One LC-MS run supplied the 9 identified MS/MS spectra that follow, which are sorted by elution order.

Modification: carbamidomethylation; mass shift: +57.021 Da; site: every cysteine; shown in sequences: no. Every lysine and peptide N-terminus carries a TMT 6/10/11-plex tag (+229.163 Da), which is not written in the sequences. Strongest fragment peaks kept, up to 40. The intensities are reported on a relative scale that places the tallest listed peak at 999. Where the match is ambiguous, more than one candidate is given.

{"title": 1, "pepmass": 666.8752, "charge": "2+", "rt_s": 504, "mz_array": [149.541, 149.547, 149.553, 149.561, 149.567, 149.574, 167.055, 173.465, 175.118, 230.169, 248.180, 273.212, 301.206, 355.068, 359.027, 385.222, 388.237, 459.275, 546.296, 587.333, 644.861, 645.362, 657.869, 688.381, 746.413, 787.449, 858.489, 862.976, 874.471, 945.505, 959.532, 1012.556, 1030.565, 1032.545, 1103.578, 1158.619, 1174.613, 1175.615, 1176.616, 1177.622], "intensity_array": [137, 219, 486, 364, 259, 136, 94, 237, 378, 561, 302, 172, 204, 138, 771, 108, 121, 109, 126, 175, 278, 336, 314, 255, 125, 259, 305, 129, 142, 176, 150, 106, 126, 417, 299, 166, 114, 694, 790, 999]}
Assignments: 175.12 is y1 | 230.17 is tag ion | 273.21 is a1 | 301.21 is b1 | 388.24 is b2 | 459.28 is b3 | 546.30 is y5 | 587.33 is b4 | 645.36 is y6 | 657.87 is precursor-H2O 2+ | 688.38 is b5 | 746.41 is y7 | 787.45 is b6 | 858.49 is b7 | 874.47 is y8 | 945.51 is y9 | 959.53 is b8 | 1012.56 is b9-H2O | 1030.57 is b9 | 1032.55 is y10 | 1158.62 is b10
Sequences that fit: {"ASAQTVATAQR": "near certain"}
PTMs: only the fixed ones
Calculated monoisotopic mass: 1331.7360 Da
Bonds covered: 10 of 10
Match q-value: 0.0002
Protein's organism: Chaetomium thermophilum

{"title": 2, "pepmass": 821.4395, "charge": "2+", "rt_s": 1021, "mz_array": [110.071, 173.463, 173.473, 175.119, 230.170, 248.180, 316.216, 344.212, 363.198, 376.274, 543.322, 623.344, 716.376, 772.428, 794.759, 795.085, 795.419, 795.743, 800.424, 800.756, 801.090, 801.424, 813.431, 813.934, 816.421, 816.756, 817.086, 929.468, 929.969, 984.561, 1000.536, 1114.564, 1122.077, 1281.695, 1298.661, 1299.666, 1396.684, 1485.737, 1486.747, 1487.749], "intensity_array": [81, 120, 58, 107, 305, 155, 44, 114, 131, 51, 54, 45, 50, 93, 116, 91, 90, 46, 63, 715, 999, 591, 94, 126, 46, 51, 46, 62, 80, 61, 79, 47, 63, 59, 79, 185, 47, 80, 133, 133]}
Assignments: 110.07 is Imm-H | 175.12 is y1 | 230.17 is tag ion | 316.22 is a1 | 344.21 is b1 | 801.42 is y6 | 1298.66 is y11
Sequences that fit: {"NPMAPTVHLNYR": "very likely"}
PTMs: only the fixed ones
Calculated monoisotopic mass: 1640.8660 Da
Bonds covered: 3 of 11
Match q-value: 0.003
Protein's organism: Chaetomium thermophilum

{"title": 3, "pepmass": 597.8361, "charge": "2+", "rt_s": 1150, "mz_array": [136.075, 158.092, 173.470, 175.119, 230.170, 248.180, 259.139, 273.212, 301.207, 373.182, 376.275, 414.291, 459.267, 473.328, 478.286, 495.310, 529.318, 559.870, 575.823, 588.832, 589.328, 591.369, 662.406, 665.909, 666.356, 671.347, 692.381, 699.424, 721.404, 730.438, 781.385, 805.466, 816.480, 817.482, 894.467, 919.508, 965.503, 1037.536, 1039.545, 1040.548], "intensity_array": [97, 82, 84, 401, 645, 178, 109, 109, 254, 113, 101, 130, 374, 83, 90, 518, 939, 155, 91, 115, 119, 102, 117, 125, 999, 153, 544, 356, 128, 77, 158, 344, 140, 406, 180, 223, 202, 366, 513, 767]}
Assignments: 136.08 is Imm-Y | 158.09 is y1-NH3 | 175.12 is y1 | 230.17 is tag ion | 259.14 is y2-NH3 | 273.21 is a1 | 301.21 is b1 | 373.18 is y3-NH3 | 414.29 is b2 | 529.32 is b3 | 588.83 is precursor-H2O 2+ | 589.33 is precursor-NH3 2+ | 666.36 is y5 | 692.38 is b4 | 781.39 is y6 | 805.47 is b5 | 894.47 is y7 | 919.51 is b6
Sequences that fit: {"AIDYLNTR": "near certain"}
PTMs: only the fixed ones
Calculated monoisotopic mass: 1193.6607 Da
Bonds covered: 7 of 7
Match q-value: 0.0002
Protein's organism: Chaetomium thermophilum

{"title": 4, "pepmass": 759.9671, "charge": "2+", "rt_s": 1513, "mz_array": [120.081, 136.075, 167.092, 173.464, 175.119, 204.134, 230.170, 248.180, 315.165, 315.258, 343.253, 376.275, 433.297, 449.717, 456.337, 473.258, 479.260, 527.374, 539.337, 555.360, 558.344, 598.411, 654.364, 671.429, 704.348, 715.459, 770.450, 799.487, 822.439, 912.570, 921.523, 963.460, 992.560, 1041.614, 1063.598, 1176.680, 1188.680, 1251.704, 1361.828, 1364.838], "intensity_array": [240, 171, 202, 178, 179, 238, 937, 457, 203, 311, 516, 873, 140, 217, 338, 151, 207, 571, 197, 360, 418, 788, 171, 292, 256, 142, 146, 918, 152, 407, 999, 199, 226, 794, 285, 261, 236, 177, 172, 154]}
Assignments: 136.08 is Imm-Y | 230.17 is tag ion | 315.26 is a1 | 343.25 is b1 | 376.28 is y1 | 456.34 is b2 | 527.37 is b3 | 598.41 is b4 | 654.36 is y3 | 921.52 is y6 | 992.56 is y7 | 1063.60 is y8 | 1176.68 is y9
Sequences that fit: {"IIAAPGIYDK": "near certain"}
PTMs: only the fixed ones
Calculated monoisotopic mass: 1517.9223 Da
Bonds covered: 6 of 9
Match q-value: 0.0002
Protein's organism: Chaetomium thermophilum

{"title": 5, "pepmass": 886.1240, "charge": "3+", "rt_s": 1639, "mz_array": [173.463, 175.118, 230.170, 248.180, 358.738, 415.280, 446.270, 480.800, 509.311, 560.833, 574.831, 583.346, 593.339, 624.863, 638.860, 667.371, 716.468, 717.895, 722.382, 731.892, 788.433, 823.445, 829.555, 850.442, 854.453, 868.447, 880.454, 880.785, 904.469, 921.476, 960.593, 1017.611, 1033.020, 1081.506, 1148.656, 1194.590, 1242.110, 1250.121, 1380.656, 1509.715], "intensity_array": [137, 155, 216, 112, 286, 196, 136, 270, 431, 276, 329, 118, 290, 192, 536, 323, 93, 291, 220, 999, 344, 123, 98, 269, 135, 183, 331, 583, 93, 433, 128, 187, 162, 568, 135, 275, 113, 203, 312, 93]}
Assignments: 175.12 is y1 | 230.17 is tag ion | 358.74 is b2 2+ | 415.28 is b3 2+ | 446.27 is y4 | 480.80 is b4 2+ | 509.31 is b5 2+ | 574.83 is b6 2+ | 593.34 is y5 | 638.86 is b7 2+ | 667.37 is b8 2+ | 716.47 is b2 | 722.38 is y6 | 731.89 is b9 2+ | 788.43 is b10 2+ | 829.56 is b3 | 850.44 is y7 | 868.45 is b11 2+ | 880.45 is precursor-NH3 3+ | 880.79 is precursor-NH3 3+ 13C | 921.48 is y8 | 960.59 is b4 | 1017.61 is b5 | 1081.51 is y9 | 1148.66 is b6 | 1194.59 is y10 | 1380.66 is y12
Sequences that fit: {"KELMGMQGELCAQEFGLTR": "near certain"}
PTMs: only the fixed ones
Calculated monoisotopic mass: 2655.3588 Da
Bonds covered: 15 of 18
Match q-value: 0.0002
Protein's organism: Chaetomium thermophilum

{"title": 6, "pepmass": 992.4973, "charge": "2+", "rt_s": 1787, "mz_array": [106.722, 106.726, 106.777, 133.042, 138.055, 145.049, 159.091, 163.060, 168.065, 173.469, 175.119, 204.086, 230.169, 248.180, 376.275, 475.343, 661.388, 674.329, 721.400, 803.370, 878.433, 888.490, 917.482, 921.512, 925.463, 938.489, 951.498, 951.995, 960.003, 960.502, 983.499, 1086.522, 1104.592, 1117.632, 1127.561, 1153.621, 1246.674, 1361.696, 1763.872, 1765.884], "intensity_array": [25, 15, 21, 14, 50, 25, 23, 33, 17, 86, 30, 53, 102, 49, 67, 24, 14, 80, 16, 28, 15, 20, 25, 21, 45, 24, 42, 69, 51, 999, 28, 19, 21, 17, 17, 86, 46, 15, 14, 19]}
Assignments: 175.12 is y1 | 230.17 is tag ion | 674.33 is b5 | 721.40 is y6 | 803.37 is b6 | 921.51 is y8 | 960.50 is precursor-CH4SO 2+ | 983.50 is precursor-H2O 2+ | 1086.52 is b9-CH4SO | 1117.63 is y10-CH4SO | 1246.67 is y11-CH4SO | 1361.70 is y12-CH4SO
Sequences that fit: {"GGSQDEM[Oxidation]LSLTQFLGR": "very likely"}
PTMs: oxidation on M7
Calculated monoisotopic mass: 1982.9934 Da
Bonds covered: 5 of 15
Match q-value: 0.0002
Protein's organism: Chaetomium thermophilum

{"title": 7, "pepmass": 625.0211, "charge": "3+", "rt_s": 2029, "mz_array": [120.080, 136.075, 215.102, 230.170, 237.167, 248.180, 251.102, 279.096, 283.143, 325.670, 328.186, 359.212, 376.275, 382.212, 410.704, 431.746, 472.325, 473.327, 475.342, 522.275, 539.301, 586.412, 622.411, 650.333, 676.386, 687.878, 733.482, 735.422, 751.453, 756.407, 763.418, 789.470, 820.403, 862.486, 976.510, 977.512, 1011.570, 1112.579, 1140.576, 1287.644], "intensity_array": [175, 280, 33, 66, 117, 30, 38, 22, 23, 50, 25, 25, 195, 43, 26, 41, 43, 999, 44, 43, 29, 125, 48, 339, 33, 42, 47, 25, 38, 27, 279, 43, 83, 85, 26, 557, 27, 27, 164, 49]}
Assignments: 120.08 is Imm-F | 136.08 is Imm-Y | 215.10 is int VD | 230.17 is tag ion | 237.17 is y2 2+ | 251.10 is int DY-CO | 279.10 is int DY | 328.19 is int IVD | 359.21 is b1 | 376.28 is y1 | 473.33 is y2 | 522.28 is b2 | 586.41 is y3 | 650.33 is b3 | 733.48 is y4 | 735.42 is a4 | 763.42 is b4 | 862.49 is b5 | 977.51 is b6 | 1011.57 is y6 | 1112.58 is a7 | 1140.58 is b7 | 1287.64 is b8
Sequences that fit: {"EYQIVDYFLPK": "near certain"}
PTMs: only the fixed ones
Calculated monoisotopic mass: 1872.0439 Da
Bonds covered: 10 of 10
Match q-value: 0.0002
Protein's organism: Chaetomium thermophilum

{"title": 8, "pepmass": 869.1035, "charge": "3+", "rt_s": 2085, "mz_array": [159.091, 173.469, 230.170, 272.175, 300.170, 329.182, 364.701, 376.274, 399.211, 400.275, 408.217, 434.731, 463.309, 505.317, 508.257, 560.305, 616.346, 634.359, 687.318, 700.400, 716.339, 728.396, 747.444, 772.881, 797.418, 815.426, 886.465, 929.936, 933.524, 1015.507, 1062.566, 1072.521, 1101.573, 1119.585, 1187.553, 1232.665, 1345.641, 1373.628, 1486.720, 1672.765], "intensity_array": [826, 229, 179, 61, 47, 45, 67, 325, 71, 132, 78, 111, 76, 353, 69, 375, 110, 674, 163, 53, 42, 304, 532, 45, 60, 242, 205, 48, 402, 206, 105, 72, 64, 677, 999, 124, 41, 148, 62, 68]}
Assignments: 159.09 is Imm-W | 230.17 is tag ion | 272.18 is int WL-CO | 300.17 is int WL | 376.27 is y1 | 400.28 is b2 | 505.32 is y2 | 560.31 is b3 | 616.35 is y3-H2O | 634.36 is y3 | 700.40 is a5 | 728.40 is b5 | 747.44 is y4 | 797.42 is b6-H2O | 815.43 is b6 | 886.47 is b7 | 933.52 is y5 | 1015.51 is b8 | 1062.57 is y6 | 1072.52 is b9 | 1101.57 is y7-H2O | 1119.59 is y7 | 1187.55 is b10 | 1232.67 is y8 | 1345.64 is a11 | 1373.63 is b11 | 1486.72 is b12 | 1672.77 is b14
Sequences that fit: {"AVCPASAEGDWLGEWLEEK": "near certain"}
PTMs: only the fixed ones
Calculated monoisotopic mass: 2604.2936 Da
Bonds covered: 16 of 18
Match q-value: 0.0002
Protein's organism: Chaetomium thermophilum

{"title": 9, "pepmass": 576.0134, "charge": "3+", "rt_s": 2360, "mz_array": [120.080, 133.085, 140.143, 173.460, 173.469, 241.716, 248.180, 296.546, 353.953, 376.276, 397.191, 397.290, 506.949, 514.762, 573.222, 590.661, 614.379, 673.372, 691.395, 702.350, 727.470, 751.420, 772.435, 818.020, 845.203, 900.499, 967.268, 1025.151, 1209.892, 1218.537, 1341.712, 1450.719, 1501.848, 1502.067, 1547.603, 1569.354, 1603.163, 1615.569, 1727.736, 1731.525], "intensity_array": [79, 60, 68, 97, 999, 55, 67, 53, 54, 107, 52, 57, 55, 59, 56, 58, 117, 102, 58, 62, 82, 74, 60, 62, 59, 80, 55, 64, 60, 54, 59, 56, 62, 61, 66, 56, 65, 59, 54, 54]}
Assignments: 376.28 is y1 | 614.38 is y3 | 673.37 is b5 | 727.47 is y4 | 772.44 is b6 | 900.50 is b7
Sequences that fit: {"SGGLEVQVITHK": "near certain"}
PTMs: only the fixed ones
Calculated monoisotopic mass: 1725.0191 Da
Bonds covered: 6 of 11
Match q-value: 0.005
Protein's organism: Chaetomium thermophilum

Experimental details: Sample species: Thermochaetoides thermophila. Sample details: strain: CGMCC 3.17990; material: mycelium; medium: CCM medium; time: 3 days growth; temperature: 30, 50 and 55 °C mixed in one TMT set; fraction: 9. The protease here was trypsin. Instrument: Q Exactive Plus (fragmentation by HCD).